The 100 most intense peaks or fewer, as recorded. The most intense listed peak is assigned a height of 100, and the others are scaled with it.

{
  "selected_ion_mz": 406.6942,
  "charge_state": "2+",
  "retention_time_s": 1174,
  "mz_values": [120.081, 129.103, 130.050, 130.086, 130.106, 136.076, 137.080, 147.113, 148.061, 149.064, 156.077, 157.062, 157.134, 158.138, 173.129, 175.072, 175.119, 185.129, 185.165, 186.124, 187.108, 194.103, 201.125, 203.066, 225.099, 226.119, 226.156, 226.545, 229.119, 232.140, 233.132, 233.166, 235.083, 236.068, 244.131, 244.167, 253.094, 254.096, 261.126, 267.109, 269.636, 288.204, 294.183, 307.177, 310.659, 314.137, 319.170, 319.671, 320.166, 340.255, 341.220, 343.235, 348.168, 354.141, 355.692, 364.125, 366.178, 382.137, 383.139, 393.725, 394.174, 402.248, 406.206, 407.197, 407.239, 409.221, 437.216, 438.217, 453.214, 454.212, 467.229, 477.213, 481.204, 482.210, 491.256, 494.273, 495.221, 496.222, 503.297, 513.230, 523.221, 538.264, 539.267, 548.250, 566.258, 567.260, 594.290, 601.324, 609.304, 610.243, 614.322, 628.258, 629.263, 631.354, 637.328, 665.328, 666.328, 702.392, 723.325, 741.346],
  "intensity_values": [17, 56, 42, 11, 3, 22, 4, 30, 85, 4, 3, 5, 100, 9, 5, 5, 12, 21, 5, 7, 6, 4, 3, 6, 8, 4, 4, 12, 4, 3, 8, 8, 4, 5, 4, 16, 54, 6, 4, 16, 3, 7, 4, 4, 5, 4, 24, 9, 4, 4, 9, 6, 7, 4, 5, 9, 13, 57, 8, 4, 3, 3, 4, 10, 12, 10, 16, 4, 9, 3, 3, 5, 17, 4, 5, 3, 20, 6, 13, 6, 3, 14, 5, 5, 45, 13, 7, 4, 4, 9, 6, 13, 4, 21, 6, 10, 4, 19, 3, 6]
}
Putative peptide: ALDHEVE
Certainty: 99%
Mods: none; Calculated mass: 811.3712 Da; Error: +3.3 ppm; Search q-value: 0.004; Source protein: Ribonuclease Y (rny, H9UDW2); Location: 370-376; Species: Fervidobacterium pennivorans; Residues whose order the peaks leave open: none
Peak assignments: {"148.061": "y1 +E", "513.230": "y4 +HEV", "628.258": "y5 +D", "741.346": "y6 +L", "185.129": "b2 +AL", "437.216": "b4 +DH", "566.258": "b5 +E", "665.328": "b6 +V", "130.050": "y1-H2O", "229.119": "y2-H2O", "495.221": "y4-H2O", "610.243": "y5-H2O", "548.250": "b5-H2O", "157.134": "a2", "409.221": "a4", "538.264": "a5", "637.328": "a6", "364.125": "internal DHE-H2O", "366.178": "internal LDH", "382.137": "internal DHE", "481.204": "internal DHEV", "149.064": "y1 iso1", "158.138": "a2 iso1", "383.139": "internal DHE iso1", "438.217": "b4 iso1", "482.210": "internal DHEV iso1", "496.222": "y4-H2O iso1", "539.267": "a5 iso1", "567.260": "b5 iso1", "629.263": "y5 iso1", "666.328": "b6 iso1"}

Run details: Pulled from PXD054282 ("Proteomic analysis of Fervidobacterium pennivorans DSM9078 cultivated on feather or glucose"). Sample species: Fervidobacterium pennivorans DSM 9078. Experimental condition: strain: DSM 9078; genome: CP003260. Protease used: trypsin. Acquisition was done on Orbitrap Exploris 480.